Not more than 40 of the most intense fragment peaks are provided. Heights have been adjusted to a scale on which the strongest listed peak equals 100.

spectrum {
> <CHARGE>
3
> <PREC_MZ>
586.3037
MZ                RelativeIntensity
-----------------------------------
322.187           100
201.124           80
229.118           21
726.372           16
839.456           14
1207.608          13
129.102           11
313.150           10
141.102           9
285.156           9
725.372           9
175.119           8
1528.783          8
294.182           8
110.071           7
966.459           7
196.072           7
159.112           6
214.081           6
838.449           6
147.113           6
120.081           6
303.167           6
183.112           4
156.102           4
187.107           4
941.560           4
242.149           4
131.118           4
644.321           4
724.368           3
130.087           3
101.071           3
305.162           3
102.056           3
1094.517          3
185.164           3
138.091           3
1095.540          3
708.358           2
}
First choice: DILQTHDREVIDFR - 0.90
Calculated mass: 1755.8904 Da; Share of listed intensity explained: 61%; Bonds covered: 6 of 13; Residues the ladder does not order: D1-I2, L3-Q4, T5-H6, D7-V10, I11-D12
Peaks accounted for:
322.187 y(2)
201.124 a(2)
229.118 b(2)
1207.608 b(10)
175.119 y(1)
1528.783 y(12)
110.071 immonium H
120.081 immonium F
242.149 internal LQ
644.321 y(10)^2
101.071 immonium Q
305.162 y(2)-NH3
102.056 immonium E
708.358 b(6)

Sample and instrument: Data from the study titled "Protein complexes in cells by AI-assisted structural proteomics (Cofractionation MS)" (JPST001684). The sample under study is from Bacillus subtilis subsp. subtilis str. 168. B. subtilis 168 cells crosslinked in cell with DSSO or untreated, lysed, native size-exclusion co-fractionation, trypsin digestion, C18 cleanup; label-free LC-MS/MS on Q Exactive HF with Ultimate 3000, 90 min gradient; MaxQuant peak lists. Sample details: strain: 168. Digestion protease: trypsin.